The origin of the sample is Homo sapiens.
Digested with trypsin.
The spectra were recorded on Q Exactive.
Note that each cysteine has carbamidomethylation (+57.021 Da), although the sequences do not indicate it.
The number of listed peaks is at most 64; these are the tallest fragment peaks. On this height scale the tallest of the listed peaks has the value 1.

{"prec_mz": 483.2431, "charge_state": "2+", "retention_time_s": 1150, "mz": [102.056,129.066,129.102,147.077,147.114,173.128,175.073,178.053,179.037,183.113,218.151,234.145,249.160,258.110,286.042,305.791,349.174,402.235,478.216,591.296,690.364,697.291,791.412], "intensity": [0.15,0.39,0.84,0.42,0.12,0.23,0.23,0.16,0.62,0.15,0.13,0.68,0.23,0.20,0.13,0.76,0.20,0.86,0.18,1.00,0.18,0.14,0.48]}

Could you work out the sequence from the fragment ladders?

With a charge of 2+, the precursor at m/z 483.2431 amounts to 964.472 Da as a neutral molecule.

With water plus a proton (19.018) as the starting point, the y ladder from the C-terminus reads:
y1 147.114: +128.096 = K
y2 234.145: +87.031 = S
y3 349.174: +115.029 = D
y4 478.216: +129.042 = E
y5 591.296: +113.080 = L/I
y6 690.364: +99.068 = V
y7 791.412: +101.048 = T
Interval from the last y ion to the full peptide (MH+): 174.07 = possibly S + S

From these steps alone: <gap 174.07>TVLEDSK. Each L may be isoleucine.

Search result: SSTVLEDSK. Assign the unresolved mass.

The gap of 174.07 is SS, calculated 174.064.
Peptide mass: 964.471 Da (calculated).

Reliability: 99%
Peak annotations:
mz,ion
591.296,y_5
129.102,y_1-H2O
234.145,y_2
791.412,y_7
147.077,a_2
175.073,b_2
349.174,y_3
258.110,b_3-H2O
690.364,y_6
478.216,y_4
102.056,immonium E
147.114,y_1